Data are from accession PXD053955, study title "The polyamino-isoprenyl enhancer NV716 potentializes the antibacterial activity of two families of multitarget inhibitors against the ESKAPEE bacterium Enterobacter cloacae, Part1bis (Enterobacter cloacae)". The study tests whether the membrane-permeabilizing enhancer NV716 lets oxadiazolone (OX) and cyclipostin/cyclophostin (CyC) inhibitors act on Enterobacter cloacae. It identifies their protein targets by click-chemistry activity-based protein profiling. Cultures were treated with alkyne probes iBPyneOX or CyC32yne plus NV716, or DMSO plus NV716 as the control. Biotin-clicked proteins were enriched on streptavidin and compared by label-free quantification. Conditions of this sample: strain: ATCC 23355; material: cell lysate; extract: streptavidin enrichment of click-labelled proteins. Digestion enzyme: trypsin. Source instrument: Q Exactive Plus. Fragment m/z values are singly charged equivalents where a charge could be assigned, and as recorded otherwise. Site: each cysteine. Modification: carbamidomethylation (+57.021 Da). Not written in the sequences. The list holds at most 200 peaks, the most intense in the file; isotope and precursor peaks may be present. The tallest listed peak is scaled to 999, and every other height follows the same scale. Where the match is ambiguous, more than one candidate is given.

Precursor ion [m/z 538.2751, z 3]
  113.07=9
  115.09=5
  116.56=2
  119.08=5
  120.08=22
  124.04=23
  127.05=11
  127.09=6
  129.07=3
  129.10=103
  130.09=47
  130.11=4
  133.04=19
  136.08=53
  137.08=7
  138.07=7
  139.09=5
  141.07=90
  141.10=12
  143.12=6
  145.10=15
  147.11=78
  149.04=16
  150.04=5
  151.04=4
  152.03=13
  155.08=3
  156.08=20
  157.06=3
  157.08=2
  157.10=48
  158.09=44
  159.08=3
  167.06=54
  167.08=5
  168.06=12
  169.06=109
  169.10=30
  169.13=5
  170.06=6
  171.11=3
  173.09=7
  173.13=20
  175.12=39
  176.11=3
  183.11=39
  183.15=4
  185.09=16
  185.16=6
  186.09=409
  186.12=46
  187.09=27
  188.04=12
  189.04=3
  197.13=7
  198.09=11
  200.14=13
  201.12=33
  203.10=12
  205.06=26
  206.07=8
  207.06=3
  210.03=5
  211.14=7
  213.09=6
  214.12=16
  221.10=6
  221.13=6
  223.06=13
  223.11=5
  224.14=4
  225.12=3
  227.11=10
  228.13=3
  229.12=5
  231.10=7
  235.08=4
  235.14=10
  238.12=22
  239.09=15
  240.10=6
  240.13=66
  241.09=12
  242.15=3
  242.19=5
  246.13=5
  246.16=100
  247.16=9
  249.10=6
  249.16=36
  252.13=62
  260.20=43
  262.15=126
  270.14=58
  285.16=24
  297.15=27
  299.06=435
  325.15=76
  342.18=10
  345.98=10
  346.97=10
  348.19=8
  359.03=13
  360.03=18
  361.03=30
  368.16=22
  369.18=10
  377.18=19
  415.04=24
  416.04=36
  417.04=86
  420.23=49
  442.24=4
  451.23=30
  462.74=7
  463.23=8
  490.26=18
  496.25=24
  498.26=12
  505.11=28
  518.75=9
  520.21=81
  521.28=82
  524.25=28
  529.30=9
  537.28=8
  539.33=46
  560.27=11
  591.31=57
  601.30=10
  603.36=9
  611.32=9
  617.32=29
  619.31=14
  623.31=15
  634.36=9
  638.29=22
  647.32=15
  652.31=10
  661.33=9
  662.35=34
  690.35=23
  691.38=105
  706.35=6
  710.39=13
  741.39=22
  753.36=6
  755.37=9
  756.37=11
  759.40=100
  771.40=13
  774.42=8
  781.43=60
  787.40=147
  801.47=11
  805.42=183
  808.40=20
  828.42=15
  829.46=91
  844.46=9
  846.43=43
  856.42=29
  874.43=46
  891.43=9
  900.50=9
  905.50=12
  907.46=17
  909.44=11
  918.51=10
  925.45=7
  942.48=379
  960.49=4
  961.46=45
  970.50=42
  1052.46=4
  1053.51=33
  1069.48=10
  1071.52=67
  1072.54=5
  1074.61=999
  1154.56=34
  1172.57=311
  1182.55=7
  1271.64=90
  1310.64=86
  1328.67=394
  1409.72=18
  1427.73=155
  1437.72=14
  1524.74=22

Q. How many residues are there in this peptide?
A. Number of residues: 15.

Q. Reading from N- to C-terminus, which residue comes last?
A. Lysine, i.e. K.

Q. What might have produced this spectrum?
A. ANVGVTEHNGITCLK
Assignment confidence: confident

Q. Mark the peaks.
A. 186.09 b2; 1328.67 y12; 942.48 y8; 1172.57 y10; 805.42 y7; 1427.73 y13; 169.06 b2-NH3; 691.38 y6; 129.10 y1-H2O; 1271.64 y11; 1310.64 y12-H2O; 521.28 y4; 147.11 y1; 325.15 b4-NH3; 1071.52 y9; 252.13 y4-H2O^2+; 420.23 y3; 157.10 internal-VG; 130.09 y1-NH3; 186.12 internal-NV-CO; 158.09 a2; 260.20 y2; 183.11 internal-VT-H2O; 1154.56 y10-H2O; 1053.51 y9-H2O; 201.12 internal-VT; 187.09 b2 iso1; 285.16 b3; 368.16 internal-TEH; 1524.74 y14-NH3; 808.40 b8; 173.13 internal-VT-CO; 133.04 imm. C(cam); 1409.72 y13-H2O; 214.12 internal-NV; 771.40 y14^2+; 342.18 b4; 634.36 y5; 463.23 y8-NH3^2+; 925.45 y8-NH3; 462.74 y8-H2O^2+; 170.06 b2-NH3 iso1; 143.12 internal-GI-CO; 242.19 y2-H2O; 130.11 y1-H2O iso1; 171.11 internal-GI

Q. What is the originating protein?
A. 2,4-diaminobutyrate decarboxylase (TUM16652_15230, A0ABD0BSF4), residues 444 to 458; it is shared, with other genes numbering 1.

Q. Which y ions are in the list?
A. y1, y2, y3, y4, y5, y6, y7, y8, y9, y10, y11, y12, y13 and y14.

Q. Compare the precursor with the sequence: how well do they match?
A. Compared with the calculated m/z (538.2752), the error amounts to -0.3 ppm.